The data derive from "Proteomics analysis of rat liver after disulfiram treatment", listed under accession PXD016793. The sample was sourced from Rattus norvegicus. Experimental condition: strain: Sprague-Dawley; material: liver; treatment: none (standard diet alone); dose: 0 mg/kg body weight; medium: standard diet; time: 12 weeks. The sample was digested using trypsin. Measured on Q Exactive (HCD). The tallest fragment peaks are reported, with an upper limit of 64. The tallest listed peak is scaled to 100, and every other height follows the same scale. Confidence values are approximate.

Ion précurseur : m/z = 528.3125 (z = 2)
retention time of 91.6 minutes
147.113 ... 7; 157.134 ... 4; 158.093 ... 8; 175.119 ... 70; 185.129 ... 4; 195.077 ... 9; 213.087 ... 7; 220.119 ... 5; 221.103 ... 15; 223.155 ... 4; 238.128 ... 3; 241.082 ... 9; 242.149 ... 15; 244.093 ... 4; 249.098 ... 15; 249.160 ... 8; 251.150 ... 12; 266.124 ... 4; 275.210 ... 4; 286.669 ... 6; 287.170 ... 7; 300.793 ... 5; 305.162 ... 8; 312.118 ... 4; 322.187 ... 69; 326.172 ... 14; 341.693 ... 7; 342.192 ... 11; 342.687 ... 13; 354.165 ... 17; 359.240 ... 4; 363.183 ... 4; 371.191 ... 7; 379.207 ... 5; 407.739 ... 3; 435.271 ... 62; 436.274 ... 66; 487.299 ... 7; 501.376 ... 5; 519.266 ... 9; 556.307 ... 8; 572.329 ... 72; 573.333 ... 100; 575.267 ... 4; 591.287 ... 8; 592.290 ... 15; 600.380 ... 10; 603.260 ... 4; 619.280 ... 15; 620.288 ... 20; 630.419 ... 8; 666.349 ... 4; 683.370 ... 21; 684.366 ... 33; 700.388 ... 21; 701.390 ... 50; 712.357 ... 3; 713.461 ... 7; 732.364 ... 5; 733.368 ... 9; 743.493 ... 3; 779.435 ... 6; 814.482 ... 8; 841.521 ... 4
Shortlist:
  VDQLLQLAR, probability 0.90
Precursor mass error: -2.9 ppm | Share of listed intensity explained: 11% | Bond coverage: 6 of 8 | Observed mass: 1054.610 Da
Peaks accounted for:
- 158.093: y1-NH3
- 175.119: y1
- 359.240: y3
- 487.299: y4
- 600.380: y5
- 713.461: y6
- 841.521: y7